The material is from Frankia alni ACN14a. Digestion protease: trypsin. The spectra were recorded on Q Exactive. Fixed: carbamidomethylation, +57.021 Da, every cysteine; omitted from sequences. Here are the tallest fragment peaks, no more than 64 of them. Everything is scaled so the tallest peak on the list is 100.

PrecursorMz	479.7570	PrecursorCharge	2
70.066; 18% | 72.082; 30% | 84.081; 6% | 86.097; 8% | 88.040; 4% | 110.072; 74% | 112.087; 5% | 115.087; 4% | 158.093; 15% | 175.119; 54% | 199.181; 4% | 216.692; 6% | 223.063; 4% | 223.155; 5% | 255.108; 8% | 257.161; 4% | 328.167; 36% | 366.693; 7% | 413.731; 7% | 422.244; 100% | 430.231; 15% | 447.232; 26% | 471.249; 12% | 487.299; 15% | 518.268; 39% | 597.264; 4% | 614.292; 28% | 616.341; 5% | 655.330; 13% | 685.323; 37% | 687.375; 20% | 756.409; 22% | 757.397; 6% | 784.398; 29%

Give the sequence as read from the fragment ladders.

Taking the precursor at m/z 479.7570 with its charge of 2+, we get a neutral mass of 957.499 Da.

y series, C-terminal end first, starting from the mass of water plus a proton (19.018):
y1 175.119: +156.101 = R
y? 487.299: +312.180 = unidentified residues
y? 616.341: +129.042 = E
y? 687.375: +71.034 = A
From the last y ion to the whole peptide (MH+): 271.13 = a gap consistent with D + R

b ions, from the N-terminus, starting at a proton (1.007):
b? 614.292: +613.285 = unidentified residues
b? 685.323: +71.031 = A
b? 784.398: +99.075 = V
Gap between the last b ion and the whole peptide (MH+, less water): 156.10 = R

From b 614.292, y 487.299 and the neutral mass: 142.08 = tentatively A + A

These singly charged ions give only part of the sequence: (271.13 Da)AE(142.08 Da)AVR.

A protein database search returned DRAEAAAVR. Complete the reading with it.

271.13 Da is DR, whose residues add up to 271.128.
142.08 Da is AA, whose residues add up to 142.074.
The whole peptide comes to 957.499 Da, against 957.499 measured.

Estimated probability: 99%
Peak identities: imm(V) 72.082, a1 88.040, imm(R-NH3) 112.087, y1-NH3 158.093, y1 175.119, b2-NH3 255.108, y2-NH3 257.161, y8-NH3^2 413.731, y8^2 422.244, precursor-NH3^2 471.249, y5 487.299, b6-NH3 597.264, b6 614.292, y6 616.341, b7 685.323, y7 687.375, b8 784.398